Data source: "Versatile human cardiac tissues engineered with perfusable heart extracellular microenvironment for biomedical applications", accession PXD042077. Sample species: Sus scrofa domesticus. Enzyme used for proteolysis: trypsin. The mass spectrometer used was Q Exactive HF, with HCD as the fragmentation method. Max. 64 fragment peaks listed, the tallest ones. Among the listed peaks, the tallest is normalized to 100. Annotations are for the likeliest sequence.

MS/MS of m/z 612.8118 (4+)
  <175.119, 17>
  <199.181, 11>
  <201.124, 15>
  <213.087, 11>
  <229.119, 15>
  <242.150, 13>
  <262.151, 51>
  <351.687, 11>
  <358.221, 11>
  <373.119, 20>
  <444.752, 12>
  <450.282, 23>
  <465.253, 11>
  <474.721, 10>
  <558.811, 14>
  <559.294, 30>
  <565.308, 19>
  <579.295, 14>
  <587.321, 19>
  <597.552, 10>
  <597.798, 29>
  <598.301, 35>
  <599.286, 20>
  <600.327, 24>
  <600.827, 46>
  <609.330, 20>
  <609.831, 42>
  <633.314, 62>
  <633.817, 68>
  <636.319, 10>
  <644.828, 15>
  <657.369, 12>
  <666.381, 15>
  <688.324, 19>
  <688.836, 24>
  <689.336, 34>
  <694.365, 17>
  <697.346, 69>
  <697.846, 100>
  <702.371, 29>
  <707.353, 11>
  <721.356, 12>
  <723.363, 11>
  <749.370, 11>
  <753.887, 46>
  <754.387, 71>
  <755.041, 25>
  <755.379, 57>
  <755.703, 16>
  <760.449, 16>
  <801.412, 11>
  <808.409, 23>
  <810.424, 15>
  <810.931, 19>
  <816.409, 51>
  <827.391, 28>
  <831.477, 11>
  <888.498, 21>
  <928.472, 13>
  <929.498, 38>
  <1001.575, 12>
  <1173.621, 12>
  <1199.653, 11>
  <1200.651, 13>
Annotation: 450.282 [y3] | 565.308 [y4] | 702.371 [y5] | 351.687 [y5²⁺] | 816.409 [y6] | 929.498 [y7] | 465.253 [y7²⁺] | 1173.621 [y9] | 587.321 [y9²⁺] | 644.828 [y10²⁺] | 694.365 [y11²⁺] | 808.409 [y13²⁺] | 755.041 [y18³⁺] | 474.721 [b7²⁺] | 636.319 [y10-NH3²⁺] | 755.379 [y18³⁺+i]
Hits:
- [Carbamidomethyl]-KPDC[Carbamidomethyl]FKDLVDMLLNHDRFK (0.35)
- KPDC[Carbamidomethyl]FK[Carbamidomethyl]DLVDMLLNHDRFK (0.15)
- K[Carbamidomethyl]PDC[Carbamidomethyl]FKDLVDMLLNHDRFK (0.15)
- KPD[Carbamidomethyl]C[Carbamidomethyl]FKDLVDMLLNHDRFK (0.05)
Neutral mass: 2447.218 Da